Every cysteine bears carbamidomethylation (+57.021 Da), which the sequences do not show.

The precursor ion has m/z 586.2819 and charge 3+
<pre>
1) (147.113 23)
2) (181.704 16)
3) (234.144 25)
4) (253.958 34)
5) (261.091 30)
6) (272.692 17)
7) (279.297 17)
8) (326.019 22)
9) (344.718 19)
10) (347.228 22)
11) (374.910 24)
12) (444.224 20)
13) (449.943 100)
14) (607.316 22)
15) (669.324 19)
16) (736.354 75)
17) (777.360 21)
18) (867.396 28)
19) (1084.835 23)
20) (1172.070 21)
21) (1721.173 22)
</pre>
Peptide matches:
#1 LNCFLELMEMELSK: confident
Modifications: only the fixed ones
Chemical formula: C76H125N17O24S3
Theoretical neutral mass: 1755.8246 Da
Backbone bonds with an ion: 7 of 13
Source protein: Ars2/serrate-like protein (NEMVEDRAFT_v1g239938, A7RQB5)
Organism: Nematostella vectensis
Measured neutral mass: 1755.824 Da
Assigned peaks:
<pre>
1) (147.113 23) y1
2) (181.704 16) unknown
3) (234.144 25) y2
4) (253.958 34) unknown
5) (261.091 30) unknown
6) (272.692 17) unknown
7) (279.297 17) unknown
8) (326.019 22) unknown
9) (344.718 19) unknown
10) (347.228 22) y3
11) (374.910 24) unknown
12) (444.224 20) unknown
13) (449.943 100) unknown
14) (607.316 22) y5
15) (669.324 19) unknown
16) (736.354 75) y6
17) (777.360 21) b6
18) (867.396 28) y7
19) (1084.835 23) unknown
20) (1172.070 21) unknown
21) (1721.173 22) unknown
</pre>

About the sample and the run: The analysed material came from Nematostella vectensis. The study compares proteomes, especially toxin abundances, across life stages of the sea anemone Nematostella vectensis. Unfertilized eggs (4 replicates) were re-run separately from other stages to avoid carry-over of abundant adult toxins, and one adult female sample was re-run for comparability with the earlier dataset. Digestion of the proteins employed trypsin. MS/MS on Q Exactive, fragmentation by HCD.